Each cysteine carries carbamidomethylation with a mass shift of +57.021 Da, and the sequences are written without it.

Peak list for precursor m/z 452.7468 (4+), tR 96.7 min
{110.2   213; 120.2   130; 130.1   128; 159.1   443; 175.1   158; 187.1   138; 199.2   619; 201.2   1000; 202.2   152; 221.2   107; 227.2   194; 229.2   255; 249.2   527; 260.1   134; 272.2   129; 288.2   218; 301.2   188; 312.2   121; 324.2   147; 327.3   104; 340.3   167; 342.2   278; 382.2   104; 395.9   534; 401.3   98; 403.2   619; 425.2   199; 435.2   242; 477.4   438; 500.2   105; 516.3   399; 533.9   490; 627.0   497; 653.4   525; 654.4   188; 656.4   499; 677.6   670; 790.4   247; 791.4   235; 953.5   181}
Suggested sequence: LIDITWLYHHLPMR (0.99)
Modifications: none
Formula: C86H130N22O19S
Monoisotopic mass: 1806.9603 Da
Mass error: -1.2 ppm
Matched intensity: 61%
Bond coverage: 11 of 13
Order taken from the database: P12-M13
Fragment matches: 110.2 is immonium H; 159.1 is immonium W; 175.1 is y1; 199.2 is a2; 227.2 is b2; 288.2 is y2-H2O; 324.2 is b3-H2O; 327.3 is y5 2+; 342.2 is b3; 395.9 is y6 2+; 403.2 is y3; 477.4 is y7 2+; 516.3 is y4; 533.9 is y8 2+; 627.0 is y9 2+; 653.4 is y5; 654.4 is y5 isotope; 677.6 is y10 2+; 790.4 is y6; 953.5 is y7

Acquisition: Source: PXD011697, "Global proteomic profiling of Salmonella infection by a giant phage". Recorded for this sample: organism: Salmonella enterica serovar Typhimurium; material: cells; medium: M9CA medium with glucose. The proteins had been digested by trypsin. Instrument for these spectra: Orbitrap Fusion Lumos. Fragment masses are of low resolution, good to about 0.5 m/z.